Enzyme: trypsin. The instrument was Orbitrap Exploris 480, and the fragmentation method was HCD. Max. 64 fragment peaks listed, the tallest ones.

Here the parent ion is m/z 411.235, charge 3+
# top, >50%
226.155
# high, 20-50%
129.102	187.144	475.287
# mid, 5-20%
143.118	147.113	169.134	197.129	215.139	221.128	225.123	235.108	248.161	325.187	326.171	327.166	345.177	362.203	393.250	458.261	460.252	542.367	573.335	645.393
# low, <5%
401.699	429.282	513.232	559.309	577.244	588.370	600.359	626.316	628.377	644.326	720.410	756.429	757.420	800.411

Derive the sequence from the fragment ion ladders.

Precursor at m/z 411.235 and 3+, hence neutral mass 1230.683 Da.

With water plus a proton (19.018) as the starting point, the y ladder from the C-terminus reads:
y1 147.113: +128.095 = K
y2 248.161: +101.048 = T
y3 362.203: +114.042 = N
y4 475.287: +113.084 = L/I
y5 588.370: +113.083 = L/I
y6 645.393: +57.023 = G
Mass difference, last y ion to MH+: 586.30 = a gap, left open

The b-ion series, read from the N-terminus, with a start of 1.007 (one proton):
b ion 345.177: +344.170 = a gap, left open
b ion 458.261: +113.084 = L/I
b ion 644.326: +186.065 = a gap (could be W, or A + D, or E + G, in either order)

Given the precursor mass, the b ion at 458.261 and the y ion at 645.393 break bonds that are 129.04 apart: E

Together the steps give <gap 344.170>LEGLLNTK, with each open stretch written as its mass. L is written for L/I.

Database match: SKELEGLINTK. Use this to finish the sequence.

344.170 Da is SKE, whose residues add up to 344.170.
The peptide's calculated mass is 1230.682 Da.

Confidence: confident
Labelled peaks: y1-H2O (129.102), y1 (147.113), y2 (248.161), b3-H2O (327.166), b3 (345.177), y3 (362.203), b4 (458.261), y4 (475.287), y5 (588.370), b6-H2O (626.316), b6 (644.326), y6 (645.393), y7-H2O (756.429)